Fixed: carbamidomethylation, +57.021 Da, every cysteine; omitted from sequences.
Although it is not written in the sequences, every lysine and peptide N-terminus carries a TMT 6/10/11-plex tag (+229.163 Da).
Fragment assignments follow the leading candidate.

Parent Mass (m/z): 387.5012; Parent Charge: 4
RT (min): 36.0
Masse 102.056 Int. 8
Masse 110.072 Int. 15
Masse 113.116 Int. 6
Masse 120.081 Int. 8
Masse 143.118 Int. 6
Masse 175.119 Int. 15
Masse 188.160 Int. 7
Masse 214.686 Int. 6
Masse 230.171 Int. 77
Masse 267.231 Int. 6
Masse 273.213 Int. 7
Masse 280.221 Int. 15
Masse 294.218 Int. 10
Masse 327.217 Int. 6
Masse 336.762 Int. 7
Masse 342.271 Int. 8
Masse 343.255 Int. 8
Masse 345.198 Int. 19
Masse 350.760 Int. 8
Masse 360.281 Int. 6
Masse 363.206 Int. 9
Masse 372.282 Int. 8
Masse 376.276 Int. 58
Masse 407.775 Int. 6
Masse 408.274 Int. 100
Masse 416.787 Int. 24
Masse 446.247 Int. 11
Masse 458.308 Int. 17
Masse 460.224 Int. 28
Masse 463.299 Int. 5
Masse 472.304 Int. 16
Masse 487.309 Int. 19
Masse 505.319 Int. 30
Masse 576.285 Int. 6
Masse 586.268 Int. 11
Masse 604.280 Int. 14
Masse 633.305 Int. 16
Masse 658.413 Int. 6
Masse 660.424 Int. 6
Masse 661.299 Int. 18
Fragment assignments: 376.276 (y1 +K); 505.319 (y2 +E); 294.218 (b1^2 +K); 350.760 (b2^2 +L); 408.274 (b3^2 +D); 472.304 (b4^2 +Q); 487.309 (y2-18); 463.299 (b4-18^2); 102.056 (Imm-E); 230.171 (tag ion)
Assignment: KLDQVEK, 99%
PTMs: only the fixed ones | Bond coverage: 6 of 6 | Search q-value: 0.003 | Protein's organism: Mus musculus | Precursor neutral mass: 1545.976 Da | Order taken from the database: none

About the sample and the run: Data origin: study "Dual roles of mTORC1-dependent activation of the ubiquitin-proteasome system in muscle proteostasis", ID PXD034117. Sample source (organism): Mus musculus. Recorded for this sample: material: skeletal muscle. The sample was digested using trypsin. What were the spectra measured on? Q Exactive HF.